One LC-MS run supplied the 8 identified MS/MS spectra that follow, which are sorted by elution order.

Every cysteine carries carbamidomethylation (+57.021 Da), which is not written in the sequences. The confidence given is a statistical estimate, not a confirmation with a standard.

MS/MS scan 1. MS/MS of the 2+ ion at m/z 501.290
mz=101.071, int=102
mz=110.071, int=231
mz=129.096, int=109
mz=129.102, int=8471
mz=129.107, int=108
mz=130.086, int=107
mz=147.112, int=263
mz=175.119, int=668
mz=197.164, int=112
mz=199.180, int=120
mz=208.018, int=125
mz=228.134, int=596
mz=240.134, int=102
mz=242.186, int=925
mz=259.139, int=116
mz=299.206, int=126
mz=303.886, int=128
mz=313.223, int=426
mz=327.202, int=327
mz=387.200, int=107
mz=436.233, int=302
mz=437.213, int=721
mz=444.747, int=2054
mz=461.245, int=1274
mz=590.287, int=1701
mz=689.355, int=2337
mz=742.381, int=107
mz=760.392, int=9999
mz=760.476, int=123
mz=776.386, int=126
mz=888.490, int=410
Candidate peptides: {"IKAVEGQTR": 0.99}
Labelled peaks: y7 at 760.392 | y6 at 689.355 | y8++ at 444.747 | y5 at 590.287 | y4 at 461.245 | b2 at 242.186 | y1 at 175.119 | b3 at 313.223 | y8 at 888.490 | y8-NH3++ at 436.233 | internal KAV at 299.206 | y2-NH3 at 259.139 | y3-NH3 at 387.200 | y7-H2O at 742.381 | imm Q at 101.071

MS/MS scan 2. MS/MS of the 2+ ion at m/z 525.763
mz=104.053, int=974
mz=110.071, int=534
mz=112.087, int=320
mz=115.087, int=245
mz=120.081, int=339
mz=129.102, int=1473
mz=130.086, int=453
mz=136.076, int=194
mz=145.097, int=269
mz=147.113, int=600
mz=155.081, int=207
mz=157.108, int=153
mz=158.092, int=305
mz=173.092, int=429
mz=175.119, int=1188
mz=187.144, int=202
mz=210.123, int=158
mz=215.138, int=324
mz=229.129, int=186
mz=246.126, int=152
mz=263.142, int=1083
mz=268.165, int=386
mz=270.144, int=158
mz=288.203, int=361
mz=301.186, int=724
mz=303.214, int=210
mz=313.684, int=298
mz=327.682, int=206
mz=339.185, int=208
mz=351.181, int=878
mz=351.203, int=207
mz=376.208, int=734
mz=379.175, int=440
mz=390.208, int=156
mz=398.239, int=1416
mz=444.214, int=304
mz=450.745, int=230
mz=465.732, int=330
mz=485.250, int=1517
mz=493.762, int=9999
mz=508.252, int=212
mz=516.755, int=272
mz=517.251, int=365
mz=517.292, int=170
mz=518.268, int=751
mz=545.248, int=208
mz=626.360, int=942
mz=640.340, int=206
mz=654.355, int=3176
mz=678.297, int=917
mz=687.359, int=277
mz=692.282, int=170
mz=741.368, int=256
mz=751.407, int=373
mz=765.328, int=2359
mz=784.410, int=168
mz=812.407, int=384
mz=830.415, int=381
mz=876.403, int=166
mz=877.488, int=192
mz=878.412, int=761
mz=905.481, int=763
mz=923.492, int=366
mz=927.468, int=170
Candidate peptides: {"RMQEM[+15.9949]IAR": 0.85}
Labelled peaks: parent-CH4SO++ at 493.762 | y1 at 175.119 | imm M at 104.053 | b7-CH4SO at 812.407 | y7-CH4SO at 830.415 | parent-NH3++ at 517.251 | imm R-NH3 at 112.087 | y1-NH3 at 158.092 | parent-H2O++ at 516.755 | b6-CH4SO at 741.368 | b4 at 545.248 | y2-NH3 at 229.129 | b5 at 692.282 | b7 at 876.403 | y1-H2O at 157.108
Further peaks fit a co-eluting peptide: ASERPLPPGK [z=2] - y1 at 147.113 | y3 at 301.186 | y4 at 398.239 | b6 at 654.355 | b7 at 751.407 | b9 at 905.481

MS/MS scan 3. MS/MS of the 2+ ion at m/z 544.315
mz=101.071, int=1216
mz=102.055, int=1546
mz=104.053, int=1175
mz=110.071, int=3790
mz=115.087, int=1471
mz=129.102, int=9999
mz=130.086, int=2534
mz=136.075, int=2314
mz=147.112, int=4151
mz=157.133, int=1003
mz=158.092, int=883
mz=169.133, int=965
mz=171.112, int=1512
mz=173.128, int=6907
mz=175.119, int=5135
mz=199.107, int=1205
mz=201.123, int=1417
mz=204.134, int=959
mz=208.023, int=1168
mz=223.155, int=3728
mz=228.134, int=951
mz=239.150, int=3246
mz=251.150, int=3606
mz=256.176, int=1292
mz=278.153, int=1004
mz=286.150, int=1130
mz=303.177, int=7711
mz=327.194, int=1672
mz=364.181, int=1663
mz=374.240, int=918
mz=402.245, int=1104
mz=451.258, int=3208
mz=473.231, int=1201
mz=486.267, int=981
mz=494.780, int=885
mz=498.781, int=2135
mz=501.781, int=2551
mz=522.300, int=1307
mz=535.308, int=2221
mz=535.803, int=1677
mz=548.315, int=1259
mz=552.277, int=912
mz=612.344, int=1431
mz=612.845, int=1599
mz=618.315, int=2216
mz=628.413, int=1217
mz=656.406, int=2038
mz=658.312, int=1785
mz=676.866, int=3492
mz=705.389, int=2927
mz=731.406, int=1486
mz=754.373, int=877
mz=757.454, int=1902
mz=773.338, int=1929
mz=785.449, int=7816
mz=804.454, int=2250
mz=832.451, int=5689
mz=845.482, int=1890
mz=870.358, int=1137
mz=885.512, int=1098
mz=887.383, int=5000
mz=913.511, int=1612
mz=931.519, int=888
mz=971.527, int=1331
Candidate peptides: {"VRTLSVEQR": 0.99}
Labelled peaks: b7 at 785.449 | y2 at 303.177 | y7 at 832.451 | y1 at 175.119 | b2-NH3 at 239.150 | parent-H2O++ at 535.308 | y5 at 618.315 | b6 at 656.406 | a7 at 757.454 | parent-NH3++ at 535.803 | b8 at 913.511 | imm E at 102.055 | y6 at 731.406 | y8-NH3 at 971.527 | b2 at 256.176 | a6 at 628.413 | imm Q at 101.071 | y2-NH3 at 286.150 | a8 at 885.512 | y8-NH3++ at 486.267 | y8++ at 494.780 | y1-NH3 at 158.092

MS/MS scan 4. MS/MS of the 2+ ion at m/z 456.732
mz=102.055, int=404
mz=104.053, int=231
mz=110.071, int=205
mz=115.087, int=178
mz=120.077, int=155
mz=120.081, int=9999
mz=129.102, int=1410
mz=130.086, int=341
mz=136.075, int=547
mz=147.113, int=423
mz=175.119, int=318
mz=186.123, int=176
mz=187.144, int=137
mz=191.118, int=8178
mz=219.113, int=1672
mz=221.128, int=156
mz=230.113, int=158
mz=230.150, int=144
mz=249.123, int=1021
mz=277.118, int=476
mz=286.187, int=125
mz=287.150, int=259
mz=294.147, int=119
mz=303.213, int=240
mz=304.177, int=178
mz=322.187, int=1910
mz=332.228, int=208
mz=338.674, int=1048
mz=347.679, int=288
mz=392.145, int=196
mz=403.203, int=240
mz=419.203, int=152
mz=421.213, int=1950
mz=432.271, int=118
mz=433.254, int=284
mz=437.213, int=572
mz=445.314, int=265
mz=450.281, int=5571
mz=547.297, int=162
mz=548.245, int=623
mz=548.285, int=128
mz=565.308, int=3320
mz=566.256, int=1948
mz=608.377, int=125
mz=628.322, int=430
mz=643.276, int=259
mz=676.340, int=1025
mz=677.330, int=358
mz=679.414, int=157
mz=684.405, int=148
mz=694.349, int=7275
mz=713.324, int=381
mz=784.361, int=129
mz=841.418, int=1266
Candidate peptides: {"AFEDFRK": 0.99}
Labelled peaks: imm F at 120.081 | a2 at 191.118 | y5 at 694.349 | y3 at 450.281 | y4 at 565.308 | y6++ at 421.213 | b2 at 219.113 | y1-H2O at 129.102 | y6 at 841.418 | y5-H2O++ at 338.674 | y5-H2O at 676.340 | internal FE-CO at 249.123 | internal EDFR at 548.245 | internal FE at 277.118 | y1 at 147.113 | imm E at 102.055 | y5-NH3 at 677.330 | y1-NH3 at 130.086 | y5++ at 347.679 | y3-NH3 at 433.254 | y2 at 303.213 | internal FED at 392.145 | internal FR at 304.177 | y4-H2O at 547.297 | internal DFR at 419.203 | y4-NH3 at 548.285 | y2-NH3 at 286.187 | y3-H2O at 432.271
Further peaks fit a co-eluting peptide: MKETAEAYLGKK [z=3] - y3 at 332.228 | y4 at 445.314 | y5 at 608.377 | y6 at 679.414

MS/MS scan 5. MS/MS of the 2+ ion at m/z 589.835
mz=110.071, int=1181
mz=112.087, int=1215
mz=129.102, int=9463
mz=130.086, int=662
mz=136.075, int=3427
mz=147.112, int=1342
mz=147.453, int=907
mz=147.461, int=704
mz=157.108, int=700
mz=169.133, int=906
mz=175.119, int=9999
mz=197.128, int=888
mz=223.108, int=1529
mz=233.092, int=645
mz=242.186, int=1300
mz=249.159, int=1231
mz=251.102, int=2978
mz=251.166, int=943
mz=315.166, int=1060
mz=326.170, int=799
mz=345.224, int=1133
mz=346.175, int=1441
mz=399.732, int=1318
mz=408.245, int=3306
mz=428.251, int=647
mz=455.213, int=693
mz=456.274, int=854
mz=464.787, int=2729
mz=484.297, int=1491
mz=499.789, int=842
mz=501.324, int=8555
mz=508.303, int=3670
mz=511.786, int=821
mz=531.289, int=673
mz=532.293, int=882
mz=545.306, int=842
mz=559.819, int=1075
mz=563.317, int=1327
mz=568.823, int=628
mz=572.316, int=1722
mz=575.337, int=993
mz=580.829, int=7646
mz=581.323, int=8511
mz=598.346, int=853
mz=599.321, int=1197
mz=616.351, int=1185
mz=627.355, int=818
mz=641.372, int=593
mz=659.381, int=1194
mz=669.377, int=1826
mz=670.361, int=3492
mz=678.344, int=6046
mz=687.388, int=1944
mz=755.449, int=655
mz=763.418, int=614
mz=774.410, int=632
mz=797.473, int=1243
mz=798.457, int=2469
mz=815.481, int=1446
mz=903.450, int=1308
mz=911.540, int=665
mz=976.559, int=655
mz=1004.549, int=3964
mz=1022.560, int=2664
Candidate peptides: {"YSIKADGLRR": 0.99}
Labelled peaks: y1 at 175.119 | y4 at 501.324 | parent-NH3++ at 581.323 | parent-H2O++ at 580.829 | b6 at 678.344 | b9 at 1004.549 | y9++ at 508.303 | y6-NH3 at 670.361 | imm Y at 136.075 | y7++ at 408.245 | b2 at 251.102 | y8++ at 464.787 | y7-NH3 at 798.457 | y6 at 687.388 | y6-H2O at 669.377 | a2 at 223.108 | y4-NH3 at 484.297 | y7 at 815.481 | b3-H2O at 346.175 | b5 at 563.317 | y7-NH3++ at 399.732 | internal IK at 242.186 | y7-H2O at 797.473 | imm R-NH3 at 112.087 | y5-NH3 at 599.321 | y5 at 616.351 | internal KAD at 315.166 | y8-NH3++ at 456.274 | y5-H2O at 598.346 | y9-NH3++ at 499.789 | b5-H2O at 545.306 | y1-H2O at 157.108 | y8-NH3 at 911.540 | a9 at 976.559 | internal IKAD at 428.251 | b2-H2O at 233.092

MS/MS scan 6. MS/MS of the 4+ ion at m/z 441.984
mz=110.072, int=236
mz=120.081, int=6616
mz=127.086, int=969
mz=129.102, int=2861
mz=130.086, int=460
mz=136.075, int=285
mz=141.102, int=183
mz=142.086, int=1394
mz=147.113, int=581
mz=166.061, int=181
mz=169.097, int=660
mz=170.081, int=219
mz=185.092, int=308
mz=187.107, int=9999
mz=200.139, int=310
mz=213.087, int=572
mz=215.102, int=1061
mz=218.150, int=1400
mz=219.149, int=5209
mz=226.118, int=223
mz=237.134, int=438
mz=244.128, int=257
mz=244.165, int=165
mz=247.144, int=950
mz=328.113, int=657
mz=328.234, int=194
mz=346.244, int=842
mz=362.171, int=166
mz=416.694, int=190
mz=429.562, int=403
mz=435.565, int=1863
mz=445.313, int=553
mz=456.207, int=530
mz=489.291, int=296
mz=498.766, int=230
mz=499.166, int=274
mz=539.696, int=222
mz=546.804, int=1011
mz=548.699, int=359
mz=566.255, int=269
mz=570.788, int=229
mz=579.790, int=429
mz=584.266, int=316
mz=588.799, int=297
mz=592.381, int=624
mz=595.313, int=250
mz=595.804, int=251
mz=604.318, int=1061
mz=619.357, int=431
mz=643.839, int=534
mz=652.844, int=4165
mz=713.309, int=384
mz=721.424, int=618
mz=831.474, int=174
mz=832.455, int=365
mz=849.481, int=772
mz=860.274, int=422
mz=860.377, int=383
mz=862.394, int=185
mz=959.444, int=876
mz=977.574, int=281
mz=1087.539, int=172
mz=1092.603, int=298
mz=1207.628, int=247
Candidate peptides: {"DVFVPDDKQEFVKAK": 0.99}
Labelled peaks: a2 at 187.107 | imm F at 120.081 | internal VF-CO at 219.149 | y11++ at 652.844 | y1-H2O at 129.102 | y11+++ at 435.565 | y2 at 218.150 | y10++ at 604.318 | b2 at 215.102 | y9++ at 546.804 | internal VF at 247.144 | y3 at 346.244 | y7 at 849.481 | internal PDD at 328.113 | y5 at 592.381 | y6 at 721.424 | y1 at 147.113 | internal PD at 213.087 | y4 at 445.313 | y11-H2O++ at 643.839 | internal PDDK at 456.207 | y1-NH3 at 130.086 | internal PDDKQE at 713.309 | y7-NH3 at 832.455 | internal PDDKQ at 584.266 | y2-H2O at 200.139 | internal PD-CO at 185.092 | y9 at 1092.603 | y8++ at 489.291 | y8 at 977.574 | internal DK at 244.128 | y10-NH3++ at 595.804 | y10-H2O++ at 595.313 | y10 at 1207.628 | y3-H2O at 328.234 | y7-H2O at 831.474 | b3 at 362.171

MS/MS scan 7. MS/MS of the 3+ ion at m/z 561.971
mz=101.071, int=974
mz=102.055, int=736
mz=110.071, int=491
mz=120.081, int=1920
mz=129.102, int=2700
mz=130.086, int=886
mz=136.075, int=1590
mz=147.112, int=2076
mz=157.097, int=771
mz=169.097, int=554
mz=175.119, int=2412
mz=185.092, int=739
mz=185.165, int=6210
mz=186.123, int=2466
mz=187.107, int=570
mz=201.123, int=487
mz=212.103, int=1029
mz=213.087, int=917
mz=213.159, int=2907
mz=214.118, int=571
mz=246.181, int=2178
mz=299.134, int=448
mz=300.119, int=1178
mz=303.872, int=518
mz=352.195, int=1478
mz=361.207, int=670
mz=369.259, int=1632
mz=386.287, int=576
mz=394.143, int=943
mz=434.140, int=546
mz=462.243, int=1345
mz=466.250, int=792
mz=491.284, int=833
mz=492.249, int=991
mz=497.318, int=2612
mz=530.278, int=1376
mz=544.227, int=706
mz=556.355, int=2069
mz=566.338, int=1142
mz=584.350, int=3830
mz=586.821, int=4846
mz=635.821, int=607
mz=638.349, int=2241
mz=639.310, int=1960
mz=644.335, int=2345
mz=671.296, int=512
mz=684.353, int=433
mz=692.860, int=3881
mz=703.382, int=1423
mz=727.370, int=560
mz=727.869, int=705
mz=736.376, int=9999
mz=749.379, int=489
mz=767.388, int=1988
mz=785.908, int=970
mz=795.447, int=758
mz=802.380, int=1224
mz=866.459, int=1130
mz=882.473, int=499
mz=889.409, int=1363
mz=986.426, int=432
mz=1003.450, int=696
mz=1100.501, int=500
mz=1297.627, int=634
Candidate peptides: {"LVSPDLQLDASVRDR": 0.99}
Labelled peaks: y13++ at 736.376 | a2 at 185.165 | y10++ at 586.821 | y12++ at 692.860 | b2 at 213.159 | y1 at 175.119 | y11++ at 644.335 | y6++ at 352.195 | y6 at 703.382 | y9++ at 530.278 | y12+++ at 462.243 | internal SPD at 300.119 | imm Q at 101.071 | y14++ at 785.908 | internal PD at 213.087 | y8++ at 466.250 | internal SP-CO at 157.097 | internal SP at 185.092 | y13-NH3++ at 727.869 | y11-NH3++ at 635.821 | internal VS at 187.107 | y13-H2O++ at 727.370 | internal VS-H2O at 169.097 | y12-NH3++ at 684.353

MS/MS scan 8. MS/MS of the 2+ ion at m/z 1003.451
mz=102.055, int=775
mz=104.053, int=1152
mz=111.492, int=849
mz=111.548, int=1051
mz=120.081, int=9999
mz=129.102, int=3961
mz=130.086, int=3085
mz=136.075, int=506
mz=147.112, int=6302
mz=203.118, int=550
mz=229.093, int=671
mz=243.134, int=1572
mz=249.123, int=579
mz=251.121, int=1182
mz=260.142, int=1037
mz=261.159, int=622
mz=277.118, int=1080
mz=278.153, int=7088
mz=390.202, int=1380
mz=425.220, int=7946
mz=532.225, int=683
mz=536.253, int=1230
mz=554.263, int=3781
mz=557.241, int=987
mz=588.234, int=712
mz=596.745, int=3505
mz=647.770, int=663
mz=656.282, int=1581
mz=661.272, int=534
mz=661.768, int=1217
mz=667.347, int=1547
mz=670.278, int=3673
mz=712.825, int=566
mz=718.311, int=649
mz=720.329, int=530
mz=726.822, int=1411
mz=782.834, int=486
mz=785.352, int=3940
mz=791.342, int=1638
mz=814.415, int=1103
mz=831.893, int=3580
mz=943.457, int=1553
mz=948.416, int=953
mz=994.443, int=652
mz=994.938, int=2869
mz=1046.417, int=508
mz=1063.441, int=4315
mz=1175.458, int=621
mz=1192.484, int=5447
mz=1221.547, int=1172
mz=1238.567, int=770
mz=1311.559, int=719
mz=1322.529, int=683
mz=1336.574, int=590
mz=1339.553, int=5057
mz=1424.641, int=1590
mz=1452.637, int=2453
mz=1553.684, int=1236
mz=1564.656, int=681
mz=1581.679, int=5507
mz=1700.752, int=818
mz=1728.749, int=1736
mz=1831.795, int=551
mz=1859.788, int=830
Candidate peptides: {"NNDGRIDYDEFLEFMK": 0.99}
Labelled peaks: imm F at 120.081 | y3 at 425.220 | y2 at 278.153 | y1 at 147.112 | b13 at 1581.679 | b10 at 1192.484 | b11 at 1339.553 | b9 at 1063.441 | y1-H2O at 129.102 | b7 at 785.352 | y4 at 554.263 | b11++ at 670.278 | y13++ at 831.893 | b10++ at 596.745 | y1-NH3 at 130.086 | parent-NH3++ at 994.938 | b12 at 1452.637 | b14 at 1728.749 | b13++ at 791.342 | a12 at 1424.641 | internal LE at 243.134 | y7 at 943.457 | y5 at 667.347 | b12++ at 726.822 | internal EFL at 390.202 | a13 at 1553.684 | y4-H2O at 536.253 | b11-NH3++ at 661.768 | y9 at 1221.547 | imm M at 104.053 | y6 at 814.415 | internal EF at 277.118 | y2-H2O at 260.142 | b5 at 557.241 | b8 at 948.416 | b15 at 1859.788 | a14 at 1700.752 | imm E at 102.055 | a11 at 1311.559 | b10-NH3++ at 588.234 | b11-NH3 at 1322.529 | b9++ at 532.225 | b13-NH3 at 1564.656 | b2 at 229.093 | parent-H2O++ at 994.443 | b12-NH3++ at 718.311 | internal FL at 261.159 | b10-NH3 at 1175.458 | y10 at 1336.574 | internal EF-CO at 249.123 | a15 at 1831.795 | b11-H2O++ at 661.272 | b9-NH3 at 1046.417 | imm Y at 136.075 | b13-NH3++ at 782.834

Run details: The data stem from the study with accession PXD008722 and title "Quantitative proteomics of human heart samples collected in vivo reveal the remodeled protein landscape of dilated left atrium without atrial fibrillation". Taxon: Homo sapiens. Sample details: material: right atrium biopsy; clinical group: mitral valve regurgitation; fraction: 3. The protease here was trypsin. The spectra come from Q Exactive, and fragmentation was by HCD.